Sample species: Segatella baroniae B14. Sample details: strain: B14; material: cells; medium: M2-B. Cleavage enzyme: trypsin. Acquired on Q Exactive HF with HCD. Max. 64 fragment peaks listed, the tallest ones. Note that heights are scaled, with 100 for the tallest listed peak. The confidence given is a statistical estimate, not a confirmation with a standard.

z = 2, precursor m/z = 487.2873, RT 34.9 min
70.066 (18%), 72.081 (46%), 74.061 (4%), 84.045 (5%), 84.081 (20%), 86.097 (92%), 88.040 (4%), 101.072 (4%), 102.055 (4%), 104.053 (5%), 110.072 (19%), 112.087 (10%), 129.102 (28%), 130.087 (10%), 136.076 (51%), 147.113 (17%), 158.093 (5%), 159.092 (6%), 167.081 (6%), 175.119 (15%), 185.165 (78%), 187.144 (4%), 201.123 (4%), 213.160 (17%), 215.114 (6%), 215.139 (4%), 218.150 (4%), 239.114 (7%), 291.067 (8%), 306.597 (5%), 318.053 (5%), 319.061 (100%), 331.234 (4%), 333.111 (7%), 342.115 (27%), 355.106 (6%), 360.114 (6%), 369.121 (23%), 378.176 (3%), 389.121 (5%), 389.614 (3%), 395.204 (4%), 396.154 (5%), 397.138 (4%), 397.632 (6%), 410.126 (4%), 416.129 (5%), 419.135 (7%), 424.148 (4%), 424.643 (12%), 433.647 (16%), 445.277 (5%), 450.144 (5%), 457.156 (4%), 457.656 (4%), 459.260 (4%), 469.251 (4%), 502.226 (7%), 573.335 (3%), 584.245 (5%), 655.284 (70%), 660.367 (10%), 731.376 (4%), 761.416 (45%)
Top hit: VITSQNALK (high)
Modifications: none; Chemical formula: C42H76N12O14; Monoisotopic mass: 972.5604 Da; Mass error: -0.4 ppm; Matched intensity: 42%; Bond coverage: 6 of 8; Protein match: Outer membrane assembly lipoprotein YfiO (yfiO, D8DYB0); Protein positions: 195-203; Order taken from the database: V1-I2, A7-L8
Peak labels:
72.081	imm. V
74.061	imm. T
84.045	imm. Q-NH3
84.081	imm. K-NH3
86.097	imm. L/I
101.072	imm. Q
129.102	y1-H2O
130.087	y1-NH3
147.113	y1
185.165	a2
213.160	b2
331.234	y3
445.277	y4
573.335	y5
660.367	y6
761.416	y7